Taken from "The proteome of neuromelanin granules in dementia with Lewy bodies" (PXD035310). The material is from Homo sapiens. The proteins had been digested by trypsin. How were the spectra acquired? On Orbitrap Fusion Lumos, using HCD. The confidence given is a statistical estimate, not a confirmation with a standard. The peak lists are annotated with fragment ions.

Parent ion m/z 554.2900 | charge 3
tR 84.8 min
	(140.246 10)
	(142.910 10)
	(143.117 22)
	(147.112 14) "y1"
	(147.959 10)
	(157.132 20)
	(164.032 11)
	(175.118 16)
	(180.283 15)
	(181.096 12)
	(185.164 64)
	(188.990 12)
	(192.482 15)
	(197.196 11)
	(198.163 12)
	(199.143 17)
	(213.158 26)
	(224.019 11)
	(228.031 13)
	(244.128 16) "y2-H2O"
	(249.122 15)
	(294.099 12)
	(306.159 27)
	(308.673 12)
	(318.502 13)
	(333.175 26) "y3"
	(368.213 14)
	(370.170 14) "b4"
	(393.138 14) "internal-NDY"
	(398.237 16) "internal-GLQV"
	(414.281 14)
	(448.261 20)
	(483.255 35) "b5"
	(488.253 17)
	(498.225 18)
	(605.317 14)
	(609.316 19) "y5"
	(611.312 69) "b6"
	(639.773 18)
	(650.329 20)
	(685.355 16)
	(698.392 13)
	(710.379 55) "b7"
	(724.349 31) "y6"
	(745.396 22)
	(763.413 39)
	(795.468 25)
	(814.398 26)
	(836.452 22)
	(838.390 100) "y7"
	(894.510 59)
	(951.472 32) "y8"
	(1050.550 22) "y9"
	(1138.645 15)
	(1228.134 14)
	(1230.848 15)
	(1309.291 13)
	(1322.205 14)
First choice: (cam)-SPAGLQVLNDYLADK (confidence 0.75)